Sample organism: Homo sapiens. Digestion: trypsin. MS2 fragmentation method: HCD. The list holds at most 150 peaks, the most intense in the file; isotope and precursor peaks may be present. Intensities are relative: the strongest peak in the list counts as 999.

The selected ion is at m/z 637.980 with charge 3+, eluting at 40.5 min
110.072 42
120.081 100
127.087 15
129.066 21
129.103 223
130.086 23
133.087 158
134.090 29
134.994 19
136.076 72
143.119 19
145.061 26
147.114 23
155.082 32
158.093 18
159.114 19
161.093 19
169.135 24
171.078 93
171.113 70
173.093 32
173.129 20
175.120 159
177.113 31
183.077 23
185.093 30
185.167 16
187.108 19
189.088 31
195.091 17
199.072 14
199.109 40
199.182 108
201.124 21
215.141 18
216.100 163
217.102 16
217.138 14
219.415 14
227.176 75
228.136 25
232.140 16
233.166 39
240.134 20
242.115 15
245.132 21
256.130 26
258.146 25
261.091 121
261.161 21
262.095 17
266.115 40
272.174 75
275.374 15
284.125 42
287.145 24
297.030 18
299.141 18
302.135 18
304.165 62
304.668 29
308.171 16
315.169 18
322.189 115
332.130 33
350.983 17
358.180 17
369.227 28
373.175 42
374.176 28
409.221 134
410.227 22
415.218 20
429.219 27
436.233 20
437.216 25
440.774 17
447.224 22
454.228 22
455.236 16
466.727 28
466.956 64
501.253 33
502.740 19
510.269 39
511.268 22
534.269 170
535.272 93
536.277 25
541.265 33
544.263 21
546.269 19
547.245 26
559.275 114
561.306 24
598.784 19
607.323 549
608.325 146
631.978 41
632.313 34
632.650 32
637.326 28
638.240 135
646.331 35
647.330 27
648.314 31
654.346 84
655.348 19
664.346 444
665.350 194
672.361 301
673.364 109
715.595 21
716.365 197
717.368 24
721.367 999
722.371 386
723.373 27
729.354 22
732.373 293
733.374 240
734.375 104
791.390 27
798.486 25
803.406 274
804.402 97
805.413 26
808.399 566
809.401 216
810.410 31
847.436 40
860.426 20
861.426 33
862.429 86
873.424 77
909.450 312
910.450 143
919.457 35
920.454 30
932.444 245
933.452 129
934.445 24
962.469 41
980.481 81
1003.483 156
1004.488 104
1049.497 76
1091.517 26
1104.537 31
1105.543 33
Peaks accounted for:
y1 +R	175.120
y2 +F	322.189
y3 +S	409.221
y4 +T	510.269
y5 +P	607.323
y5²⁺	304.165
y6 +G	664.346
y7 +G	721.367
y8 +S	808.399
y9 +T	909.450
y10 +A	980.481
b2 +KE	258.146
b3 +D	373.175
b5 +SV	559.275
b6 +L	672.361
b7 +M	803.406
b8 +E	932.444
b8²⁺	466.727
b9 +A	1003.483
b10 +T	1104.537
y1-NH3	158.093
y6-H2O	646.331
y10-H2O	962.469
y11-H2O	1091.517
b2-H2O	240.134
b5-H2O	541.265
b6-H2O	654.346
p-H2O³⁺	631.978
int GP-CO	127.087
int SG	145.061
int GP	155.082
int SV-CO	159.114
int TS-CO	161.093
int TS-H2O	171.078
int PT-CO	171.113
int AT	173.093
int SV	187.108
int TS	189.088
int PT	199.109
int LM-CO	217.138
int LM	245.132
int GPT	256.130
int ME	261.091
int DSV-H2O	284.125
int DSV	302.135
int MEA	332.130
int LME	374.176
int DSVL	415.218
immonium F	120.081
int ME+i	262.095
y5²⁺+i	304.668
y3+i	410.227
y4+i	511.268
y5+i	608.325
p-H2O³⁺+i	632.313
p-H2O³⁺+2i	632.650
y6-H2O+i	647.330
b6-H2O+i	655.348
y6+i	665.350
b6+i	673.364
y7+i	722.371
y7+2i	723.373
b7+i	804.402
b7+2i	805.413
y8+i	809.401
y8+2i	810.410
y9+i	910.450
b8+i	933.452
b9+i	1004.488
b10+i	1105.543
Possible sequences:
1. KEDSVLMEATSGGPTSFR | secure
PTMs: none | Chemical formula: C80H130N22O30S | Monoisotopic mass: 1910.9044 Da | Matched intensity: 66% | Organism: Homo sapiens | Observed mass: 1910.918 Da